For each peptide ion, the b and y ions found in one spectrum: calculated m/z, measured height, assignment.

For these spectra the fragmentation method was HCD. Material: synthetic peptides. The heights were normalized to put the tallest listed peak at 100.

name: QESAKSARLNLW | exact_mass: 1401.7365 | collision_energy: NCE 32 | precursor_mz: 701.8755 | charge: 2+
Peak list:
205.097 (24.3) y1
258.108 (23.2) b2
318.181 (15.7) y2
345.140 (6.9) b3
416.178 (4.6) b4
494.290 (11.5) y8²⁺
529.809 (4.2) y9²⁺
573.325 (18.9) y10²⁺
599.831 (14.0) b11²⁺
637.846 (8.4) y11²⁺
772.446 (20.9) y6
859.478 (100.0) y7
987.573 (42.5) y8
1058.611 (20.6) y9
1085.570 (5.1) b10
1145.643 (48.5) y10
1274.685 (7.9) y11

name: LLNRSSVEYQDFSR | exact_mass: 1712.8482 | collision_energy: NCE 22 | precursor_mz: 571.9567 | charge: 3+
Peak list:
175.119 (34.8) y1
227.175 (17.7) b2
262.151 (7.3) y2
408.188 (36.5) y6²⁺
409.219 (16.3) y3
450.251 (27.5) b8²⁺
524.246 (100.0) y4
652.305 (49.8) y5
653.325 (23.1) b11²⁺
671.383 (27.5) b6
744.347 (83.4) y12²⁺
770.452 (33.2) b7
800.889 (19.0) y13²⁺
815.368 (48.5) y6
899.495 (76.4) b8
1062.558 (20.9) b9

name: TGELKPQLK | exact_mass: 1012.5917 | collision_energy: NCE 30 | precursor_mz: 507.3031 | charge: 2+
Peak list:
147.113 (63.6) y1
159.076 (44.3) b2
260.197 (18.0) y2
288.119 (79.5) b3
363.747 (11.6) y6²⁺
401.203 (28.7) b4
428.269 (14.9) y7²⁺
456.779 (75.0) y8²⁺
485.308 (100.0) y4
529.298 (13.9) b5
613.403 (45.4) y5
726.487 (40.5) y6
754.409 (18.6) b7
855.530 (17.8) y7
867.493 (23.7) b8
912.551 (9.8) y8

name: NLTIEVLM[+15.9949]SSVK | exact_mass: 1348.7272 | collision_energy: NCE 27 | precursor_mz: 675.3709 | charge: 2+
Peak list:
147.113 (6.2) y1
228.134 (82.0) b2
246.181 (3.5) y2
329.182 (35.6) b3
333.213 (4.5) y3
340.686 (0.6) y6²⁺
420.245 (13.6) y4
442.266 (4.3) b4
454.742 (0.9) y8²⁺
511.284 (3.2) y9²⁺
561.807 (3.2) y10²⁺
567.281 (20.8) y5
571.309 (7.3) b5
618.349 (1.8) y11²⁺
670.377 (4.1) b6
680.365 (37.5) y6
779.433 (37.2) y7
783.461 (1.6) b7
908.476 (100.0) y8
930.496 (1.4) b8
1021.560 (64.3) y9
1122.608 (94.8) y10
1235.692 (0.6) y11